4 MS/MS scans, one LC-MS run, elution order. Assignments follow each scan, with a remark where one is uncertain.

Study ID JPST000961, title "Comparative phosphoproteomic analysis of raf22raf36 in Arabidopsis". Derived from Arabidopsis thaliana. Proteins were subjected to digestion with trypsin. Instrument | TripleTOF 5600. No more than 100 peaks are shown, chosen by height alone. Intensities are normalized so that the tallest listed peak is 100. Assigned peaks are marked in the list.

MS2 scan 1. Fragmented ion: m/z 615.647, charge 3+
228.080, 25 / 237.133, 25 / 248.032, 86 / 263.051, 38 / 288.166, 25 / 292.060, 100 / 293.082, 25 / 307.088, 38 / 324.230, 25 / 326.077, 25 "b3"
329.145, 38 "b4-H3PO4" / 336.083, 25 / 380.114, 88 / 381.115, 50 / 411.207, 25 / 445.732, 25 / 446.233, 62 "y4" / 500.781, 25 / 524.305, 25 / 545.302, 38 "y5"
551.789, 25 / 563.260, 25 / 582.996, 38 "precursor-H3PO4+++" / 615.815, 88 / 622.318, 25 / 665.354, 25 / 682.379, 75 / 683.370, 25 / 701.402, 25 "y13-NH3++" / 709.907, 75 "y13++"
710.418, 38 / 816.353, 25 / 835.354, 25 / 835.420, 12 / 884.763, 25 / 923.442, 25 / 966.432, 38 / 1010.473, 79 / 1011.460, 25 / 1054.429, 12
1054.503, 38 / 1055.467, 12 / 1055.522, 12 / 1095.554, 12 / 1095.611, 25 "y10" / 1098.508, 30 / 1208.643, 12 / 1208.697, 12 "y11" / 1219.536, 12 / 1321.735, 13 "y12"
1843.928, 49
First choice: S[+79.9663]ASTPLLNSLVHVSSPR
Confidence in the match: tentative
Could also be: SAST[+79.9663]PLLNSLVHVSSPR - doubtful; SAS[+79.9663]TPLLNSLVHVSSPR - doubtful

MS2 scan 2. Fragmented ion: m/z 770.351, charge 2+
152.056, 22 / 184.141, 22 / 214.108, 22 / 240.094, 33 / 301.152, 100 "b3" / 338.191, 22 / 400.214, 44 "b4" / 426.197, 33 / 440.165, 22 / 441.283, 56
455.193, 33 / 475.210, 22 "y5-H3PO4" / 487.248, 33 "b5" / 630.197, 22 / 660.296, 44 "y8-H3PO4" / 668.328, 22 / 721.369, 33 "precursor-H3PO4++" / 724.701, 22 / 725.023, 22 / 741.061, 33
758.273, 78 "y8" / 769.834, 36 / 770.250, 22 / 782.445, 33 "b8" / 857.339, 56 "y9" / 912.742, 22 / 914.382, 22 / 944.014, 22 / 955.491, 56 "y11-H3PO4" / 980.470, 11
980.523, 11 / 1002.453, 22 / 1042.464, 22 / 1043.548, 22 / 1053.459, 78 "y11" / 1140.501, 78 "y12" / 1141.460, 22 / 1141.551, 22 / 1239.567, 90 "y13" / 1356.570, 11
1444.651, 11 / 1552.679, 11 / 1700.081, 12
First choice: NSVVSPVVGAGGDSS[+79.9663]K
Confidence in the match: tentative
Could also be: NSVVSPVVGAGGDS[+79.9663]SK - doubtful

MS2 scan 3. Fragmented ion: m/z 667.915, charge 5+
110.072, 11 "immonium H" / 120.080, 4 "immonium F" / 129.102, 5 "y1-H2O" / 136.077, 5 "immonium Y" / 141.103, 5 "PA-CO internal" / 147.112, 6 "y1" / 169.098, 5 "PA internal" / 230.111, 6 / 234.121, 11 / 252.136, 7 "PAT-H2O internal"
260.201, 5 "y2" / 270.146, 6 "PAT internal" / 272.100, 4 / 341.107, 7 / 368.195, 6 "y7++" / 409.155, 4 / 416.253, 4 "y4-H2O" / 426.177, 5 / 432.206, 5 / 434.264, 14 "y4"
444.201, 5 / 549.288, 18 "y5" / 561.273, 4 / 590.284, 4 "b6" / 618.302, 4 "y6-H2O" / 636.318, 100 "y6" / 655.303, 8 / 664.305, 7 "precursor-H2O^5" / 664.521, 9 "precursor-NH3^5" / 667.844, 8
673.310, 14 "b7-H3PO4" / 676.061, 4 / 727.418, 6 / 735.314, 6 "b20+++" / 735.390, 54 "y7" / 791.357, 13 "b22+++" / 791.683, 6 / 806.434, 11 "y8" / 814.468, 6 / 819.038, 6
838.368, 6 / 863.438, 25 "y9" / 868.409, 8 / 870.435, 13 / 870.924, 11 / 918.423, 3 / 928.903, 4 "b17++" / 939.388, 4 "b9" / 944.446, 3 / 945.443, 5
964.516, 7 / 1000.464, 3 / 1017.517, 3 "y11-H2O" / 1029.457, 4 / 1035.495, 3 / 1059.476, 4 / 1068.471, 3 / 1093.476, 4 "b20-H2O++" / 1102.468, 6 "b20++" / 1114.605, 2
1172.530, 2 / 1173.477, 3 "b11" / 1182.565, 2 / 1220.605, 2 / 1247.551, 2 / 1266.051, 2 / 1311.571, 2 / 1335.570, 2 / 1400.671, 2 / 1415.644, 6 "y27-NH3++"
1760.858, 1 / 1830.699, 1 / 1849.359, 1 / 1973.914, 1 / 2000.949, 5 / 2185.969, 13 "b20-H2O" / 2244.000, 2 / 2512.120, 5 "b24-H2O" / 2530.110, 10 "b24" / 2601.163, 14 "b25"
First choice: KTDGSTT[+79.9663]PAYAHGQHHSIFSPATGAVSDSSLK
Confidence in the match: leaning
Could also be: KTDGSTTPAYAHGQHHSIFS[+79.9663]PATGAVSDSSLK - doubtful

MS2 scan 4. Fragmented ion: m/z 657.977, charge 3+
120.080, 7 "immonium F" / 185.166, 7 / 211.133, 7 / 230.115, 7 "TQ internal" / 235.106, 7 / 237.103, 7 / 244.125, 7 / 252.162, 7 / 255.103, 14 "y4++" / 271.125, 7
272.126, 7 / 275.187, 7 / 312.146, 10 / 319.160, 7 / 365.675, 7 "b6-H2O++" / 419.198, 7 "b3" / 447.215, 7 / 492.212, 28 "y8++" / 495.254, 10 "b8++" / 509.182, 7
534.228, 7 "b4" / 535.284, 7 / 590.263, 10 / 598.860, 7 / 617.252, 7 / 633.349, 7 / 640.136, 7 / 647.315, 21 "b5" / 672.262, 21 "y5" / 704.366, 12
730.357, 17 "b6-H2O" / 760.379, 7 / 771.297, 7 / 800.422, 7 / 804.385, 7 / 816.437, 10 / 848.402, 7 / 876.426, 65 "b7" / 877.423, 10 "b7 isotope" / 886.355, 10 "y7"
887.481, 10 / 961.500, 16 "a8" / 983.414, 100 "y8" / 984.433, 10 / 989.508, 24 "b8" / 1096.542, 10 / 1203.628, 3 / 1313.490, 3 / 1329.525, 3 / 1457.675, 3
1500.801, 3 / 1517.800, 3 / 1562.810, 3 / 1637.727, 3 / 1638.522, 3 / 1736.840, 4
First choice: DRFDITQIPDVYDSC[+57.0215]K
Confidence in the match: confident
Chemical formula: C85H130N22O30S; Monoisotopic mass: 1970.9044 Da; Residues whose order the peaks leave open: D1-F3, T6-Q7, D10-V11, D13-K16